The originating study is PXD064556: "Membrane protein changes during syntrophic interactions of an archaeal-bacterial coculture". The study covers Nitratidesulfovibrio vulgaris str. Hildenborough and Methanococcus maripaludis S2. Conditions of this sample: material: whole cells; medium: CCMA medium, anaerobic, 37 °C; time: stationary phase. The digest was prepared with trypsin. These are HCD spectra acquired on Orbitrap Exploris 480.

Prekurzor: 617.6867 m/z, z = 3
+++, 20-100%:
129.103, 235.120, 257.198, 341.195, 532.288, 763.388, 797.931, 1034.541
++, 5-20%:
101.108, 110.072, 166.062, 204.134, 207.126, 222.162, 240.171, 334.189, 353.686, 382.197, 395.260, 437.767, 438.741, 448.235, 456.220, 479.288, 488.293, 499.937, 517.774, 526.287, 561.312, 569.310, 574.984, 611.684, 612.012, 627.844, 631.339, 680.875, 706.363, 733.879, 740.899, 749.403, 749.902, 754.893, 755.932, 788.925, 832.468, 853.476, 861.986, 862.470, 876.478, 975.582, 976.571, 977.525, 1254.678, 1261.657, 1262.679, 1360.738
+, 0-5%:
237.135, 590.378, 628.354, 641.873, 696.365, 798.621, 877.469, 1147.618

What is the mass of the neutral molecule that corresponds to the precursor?
It comes to 1850.038 Da, via (m/z − 1.00728) × 3.

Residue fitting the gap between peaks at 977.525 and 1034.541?
The separation is 57.016, consistent with glycine (G) at residue mass 57.021.

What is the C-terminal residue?
Lysine (K)

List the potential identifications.
1. KKPHVNIGTIGHIDHGK, probability 0.99

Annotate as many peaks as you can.
101.108 is a1 | 110.072 is Imm-H | 129.103 is b2²⁺ | 204.134 is y2 | 207.126 is int PH-CO | 235.120 is int PH | 237.135 is int HV | 240.171 is b2-NH3 | 257.198 is b2 | 334.189 is int PHV | 341.195 is y3 | 353.686 is y6²⁺ | 382.197 is y7²⁺ | 437.767 is b8²⁺ | 438.741 is y8²⁺ | 448.235 is int PHVN | 456.220 is y4 | 479.288 is b9-H2O²⁺ | 488.293 is b9²⁺ | 499.937 is y14³⁺ | 517.774 is y10²⁺ | 532.288 is y15³⁺ | 569.310 is y5 | 574.984 is y16³⁺ | 590.378 is b5 | 611.684 is parent-H2O³⁺ | 612.012 is parent-NH3³⁺ | 631.339 is y12²⁺ | 641.873 is b12²⁺ | 680.875 is y13²⁺ | 706.363 is y6 | 740.899 is y14-NH3²⁺ | 749.403 is y14²⁺ | 749.902 is y14²⁺ M+1 | 755.932 is b14²⁺ | 763.388 is y7 | 788.925 is y15-H2O²⁺ | 797.931 is y15²⁺ | 853.476 is y16-NH3²⁺ | 861.986 is y16²⁺ | 876.478 is y8 | 975.582 is b9 | 977.525 is y9 | 1034.541 is y10 | 1147.618 is y11 | 1261.657 is y12 | 1360.738 is y13